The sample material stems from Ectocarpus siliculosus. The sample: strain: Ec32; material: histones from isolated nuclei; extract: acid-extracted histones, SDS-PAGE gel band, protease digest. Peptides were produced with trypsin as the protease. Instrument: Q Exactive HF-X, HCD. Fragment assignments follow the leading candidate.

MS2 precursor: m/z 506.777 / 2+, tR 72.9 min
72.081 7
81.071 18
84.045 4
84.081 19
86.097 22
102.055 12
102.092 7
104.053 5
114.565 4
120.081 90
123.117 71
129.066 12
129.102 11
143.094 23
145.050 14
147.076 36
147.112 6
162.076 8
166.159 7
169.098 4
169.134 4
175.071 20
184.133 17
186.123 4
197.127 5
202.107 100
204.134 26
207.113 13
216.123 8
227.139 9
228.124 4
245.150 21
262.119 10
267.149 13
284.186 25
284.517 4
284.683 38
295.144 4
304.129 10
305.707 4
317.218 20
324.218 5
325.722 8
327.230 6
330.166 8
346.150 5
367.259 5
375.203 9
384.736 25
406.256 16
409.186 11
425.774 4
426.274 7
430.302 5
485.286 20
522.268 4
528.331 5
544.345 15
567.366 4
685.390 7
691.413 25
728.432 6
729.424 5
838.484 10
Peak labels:
imm. K-NH3	84.081
imm. L/I	86.097
imm. F	120.081
y1-H2O	129.102
a2	147.076
y1	147.112
b2	175.071
y2-H2O	186.123
y2	204.134
b3-H2O	304.129
y3	317.218
int FNI	375.203
int FFN	409.186
y4	430.302
int FFNI	522.268
y5	544.345
y6	691.413
y7	838.484
Top hit: SSFFNILGK [99%]
Modifications: none
Elemental formula: C48H73N11O13
Calculated mass: 1011.5389 Da
Cleavages seen: 7 of 8
Organism: Ectocarpus siliculosus
Precursor neutral mass: 1011.539 Da
Order taken from the database: none